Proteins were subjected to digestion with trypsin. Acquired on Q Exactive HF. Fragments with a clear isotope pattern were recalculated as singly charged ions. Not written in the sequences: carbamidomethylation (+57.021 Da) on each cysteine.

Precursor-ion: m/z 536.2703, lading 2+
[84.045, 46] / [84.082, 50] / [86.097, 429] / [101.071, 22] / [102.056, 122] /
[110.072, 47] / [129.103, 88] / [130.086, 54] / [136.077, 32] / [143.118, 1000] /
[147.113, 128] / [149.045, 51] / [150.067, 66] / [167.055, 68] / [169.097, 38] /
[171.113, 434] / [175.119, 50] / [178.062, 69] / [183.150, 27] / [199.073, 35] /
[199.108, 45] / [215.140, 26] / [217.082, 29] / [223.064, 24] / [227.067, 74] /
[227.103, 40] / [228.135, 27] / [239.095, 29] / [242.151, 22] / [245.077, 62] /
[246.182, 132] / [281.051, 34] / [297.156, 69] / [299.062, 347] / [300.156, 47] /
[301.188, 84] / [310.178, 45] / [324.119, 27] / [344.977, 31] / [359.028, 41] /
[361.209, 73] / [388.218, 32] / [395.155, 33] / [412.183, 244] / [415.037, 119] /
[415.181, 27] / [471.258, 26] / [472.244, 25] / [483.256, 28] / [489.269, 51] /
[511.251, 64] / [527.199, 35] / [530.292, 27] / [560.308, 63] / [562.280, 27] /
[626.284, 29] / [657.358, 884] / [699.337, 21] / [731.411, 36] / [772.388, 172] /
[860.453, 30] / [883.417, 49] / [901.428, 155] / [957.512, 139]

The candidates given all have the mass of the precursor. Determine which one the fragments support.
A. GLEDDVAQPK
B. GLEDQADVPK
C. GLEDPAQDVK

The answer is GLEDPAQDVK, option C.

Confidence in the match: 0.99
Assigned peaks: {"147.113": "y1", "246.182": "y2", "361.209": "y3", "489.269": "y4", "560.308": "y5", "657.358": "y6", "772.388": "y7", "901.428": "y8", "171.113": "b2", "300.156": "b3", "415.181": "b4", "129.103": "y1-18", "130.086": "y1-17", "471.258": "y4-18", "472.244": "y4-17", "883.417": "y8-18", "143.118": "a2", "169.097": "int PA", "217.082": "int ED-28", "227.067": "int ED-18", "245.077": "int ED", "297.156": "int PAQ", "412.183": "int DPAQ", "511.251": "int PAQDV", "84.045": "imm(E-18)", "84.082": "imm(K-17)", "86.097": "imm(L/I)", "101.071": "imm(Q)", "102.056": "imm(E)"}